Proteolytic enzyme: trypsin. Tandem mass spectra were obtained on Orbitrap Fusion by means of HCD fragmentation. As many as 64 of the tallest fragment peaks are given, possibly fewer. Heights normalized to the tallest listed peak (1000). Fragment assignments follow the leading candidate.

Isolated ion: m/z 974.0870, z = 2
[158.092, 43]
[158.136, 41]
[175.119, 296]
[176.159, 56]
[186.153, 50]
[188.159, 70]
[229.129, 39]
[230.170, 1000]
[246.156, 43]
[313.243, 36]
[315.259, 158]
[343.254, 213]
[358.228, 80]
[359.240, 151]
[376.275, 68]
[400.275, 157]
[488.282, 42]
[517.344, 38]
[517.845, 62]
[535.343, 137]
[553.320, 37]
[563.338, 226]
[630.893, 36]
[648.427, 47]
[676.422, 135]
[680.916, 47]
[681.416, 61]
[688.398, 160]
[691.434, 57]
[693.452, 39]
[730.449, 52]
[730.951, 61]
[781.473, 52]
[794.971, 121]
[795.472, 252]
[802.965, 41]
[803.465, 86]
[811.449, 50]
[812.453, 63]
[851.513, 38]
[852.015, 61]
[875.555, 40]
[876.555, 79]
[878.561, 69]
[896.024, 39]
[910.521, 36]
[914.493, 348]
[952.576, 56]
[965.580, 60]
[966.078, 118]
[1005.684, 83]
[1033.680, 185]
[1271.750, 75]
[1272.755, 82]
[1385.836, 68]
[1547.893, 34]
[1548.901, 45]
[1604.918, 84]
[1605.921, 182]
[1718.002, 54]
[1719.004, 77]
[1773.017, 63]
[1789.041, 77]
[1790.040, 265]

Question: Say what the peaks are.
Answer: 158.092 -> y1-17 | 175.119 -> y1 | 229.129 -> y2-17 | 230.170 -> intact tag | 246.156 -> y2 | 315.259 -> a1 | 343.254 -> b1 | 359.240 -> y3 | 400.275 -> b2 | 488.282 -> y4 | 535.343 -> a3 | 563.338 -> b3 | 648.427 -> a4 | 676.422 -> b4 | 680.916 -> b8(2+) | 681.416 -> b8(2+) M+1 | 688.398 -> y6 | 691.434 -> internal GYLK(+229.16) | 730.449 -> b9(2+) | 730.951 -> b9(2+) M+1 | 794.971 -> b10(2+) | 802.965 -> y12(2+) | 851.513 -> b11(2+) | 852.015 -> b11(2+) M+1 | 914.493 -> y8 | 965.580 -> p-17(2+) | 966.078 -> p-17(2+) M+1 | 1005.684 -> a5 | 1033.680 -> b5 | 1271.750 -> y9 | 1272.755 -> y9 M+1 | 1547.893 -> y11 | 1548.901 -> y11 M+1 | 1604.918 -> y12

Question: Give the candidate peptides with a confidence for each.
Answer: (+229.16)-LGYLK(+229.16)PETVEIAR
Chance of being right: 0.99
Other candidates: nothing close

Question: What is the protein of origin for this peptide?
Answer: MIP26555p1 (Dmel\CG5958, Q9VM12), residues 15 to 27.

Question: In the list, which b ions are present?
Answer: b1, b2, b3, b4, b5, b8, b9, b10 and b11.